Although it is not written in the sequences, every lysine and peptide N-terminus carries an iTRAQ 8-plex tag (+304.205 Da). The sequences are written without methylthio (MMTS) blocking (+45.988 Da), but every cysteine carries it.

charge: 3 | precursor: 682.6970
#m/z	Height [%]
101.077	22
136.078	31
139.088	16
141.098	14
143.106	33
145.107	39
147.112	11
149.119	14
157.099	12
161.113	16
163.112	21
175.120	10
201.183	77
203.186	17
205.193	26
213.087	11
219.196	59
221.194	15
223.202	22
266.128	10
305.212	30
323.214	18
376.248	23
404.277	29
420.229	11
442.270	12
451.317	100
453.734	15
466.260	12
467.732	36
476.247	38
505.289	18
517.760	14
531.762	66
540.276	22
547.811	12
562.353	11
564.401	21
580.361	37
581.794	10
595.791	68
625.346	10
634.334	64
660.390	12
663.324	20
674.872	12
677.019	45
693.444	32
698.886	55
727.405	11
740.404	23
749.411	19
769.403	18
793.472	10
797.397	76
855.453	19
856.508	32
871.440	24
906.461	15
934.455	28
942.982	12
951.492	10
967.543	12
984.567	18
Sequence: AEEYHQQYLEK (prob. 99%)
PTMs: only the fixed ones; Chemical formula: C78[13C]14H140N22[15N]2O28; Precursor mass error: +0.6 ppm; Share of listed intensity explained: 45%; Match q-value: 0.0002; Observed mass: 2045.069 Da; Order not fixed by the main ion series: none
Labelled peaks:
| m/z | ion |
|---|---|
| 305.212 | intact tag |
| 376.248 | b1 |
| 451.317 | y1 |
| 467.732 | b5^2+ |
| 505.289 | b2 |
| 531.762 | b6^2+ |
| 547.811 | y6-18^2+ |
| 562.353 | y2-18 |
| 580.361 | y2 |
| 595.791 | b7^2+ |
| 625.346 | y7^2+ |
| 634.334 | b3 |
| 677.019 | precursor-17^3+ |
| 693.444 | y3 |
| 769.403 | a4 |
| 797.397 | b4 |
| 856.508 | y4 |
| 906.461 | a5 |
| 934.455 | b5 |
| 967.543 | y5-17 |
| 984.567 | y5 |

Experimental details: The study covers Lupinus albus and Lupinus mutabilis. The study asks how sugar starvation and asparagine feeding change the proteome of lupin embryonic axes, with a focus on lipid breakdown, peroxisomes and autophagy. Embryonic axes of white lupin and Andean lupin were isolated from imbibed seeds and cultured for 96 h in the dark on Heller medium with or without 60 mM sucrose, each with or without 35 mM asparagine. Proteins were compared by multiplexed iTRAQ labelling in three independent experiments. Conditions of this sample: material: embryonic axes; time: 96 h in vitro culture; medium: Heller medium. Digestion of the proteins employed trypsin. Note that the instrument was Q Exactive.